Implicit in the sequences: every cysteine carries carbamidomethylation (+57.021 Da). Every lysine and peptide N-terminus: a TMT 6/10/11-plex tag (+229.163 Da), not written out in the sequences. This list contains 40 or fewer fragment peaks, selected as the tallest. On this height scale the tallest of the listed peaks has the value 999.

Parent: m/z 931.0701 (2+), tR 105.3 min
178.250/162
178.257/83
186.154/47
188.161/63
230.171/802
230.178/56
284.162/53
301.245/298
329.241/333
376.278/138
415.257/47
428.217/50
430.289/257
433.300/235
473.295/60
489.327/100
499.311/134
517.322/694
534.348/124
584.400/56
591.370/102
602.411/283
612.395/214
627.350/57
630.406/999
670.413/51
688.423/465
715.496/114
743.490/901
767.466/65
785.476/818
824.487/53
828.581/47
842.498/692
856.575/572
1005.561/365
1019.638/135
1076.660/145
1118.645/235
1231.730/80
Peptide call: VTSLILYGPPGTGK
Match probability: 99%
Molecular formula: C81[13C]8H147N17[15N]2O23
Calculated mass: 1860.1126 Da
Precursor mass error: +7.0 ppm
Intensity explained: 93%
Cleavages seen: 13 of 13
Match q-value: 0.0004
From protein: Replication-associated recombination protein A (Dhaf_3583, B8FQR3)
Residues: 50-63
Residues the ladder does not order: none
Explained peaks:
- whole tag, 230.171
- a1, 301.245
- b1, 329.241
- y1, 376.278
- int. TSLI, 415.257
- b2, 430.289
- y2, 433.300
- a3, 489.327
- b3-H2O, 499.311
- b3, 517.322
- y3, 534.348
- y4, 591.370
- a4, 602.411
- b4-H2O, 612.395
- b4, 630.406
- y5-H2O, 670.413
- y5, 688.423
- a5, 715.496
- b5, 743.490
- y6-H2O, 767.466
- y6, 785.476
- y7-H2O, 824.487
- a6, 828.581
- y7, 842.498
- b6, 856.575
- y8, 1005.561
- b7, 1019.638
- b8, 1076.660
- y9, 1118.645
- y10, 1231.730

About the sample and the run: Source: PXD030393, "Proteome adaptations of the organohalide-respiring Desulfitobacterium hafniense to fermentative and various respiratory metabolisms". Organism: Desulfitobacterium hafniense DCB-2. Sample details: strain: DCB-2; material: cells; extract: OFF-Gel peptide fraction; fraction: 12. Protein digestion was performed with trypsin. Tandem mass spectra were obtained on Orbitrap Fusion Lumos by means of HCD fragmentation.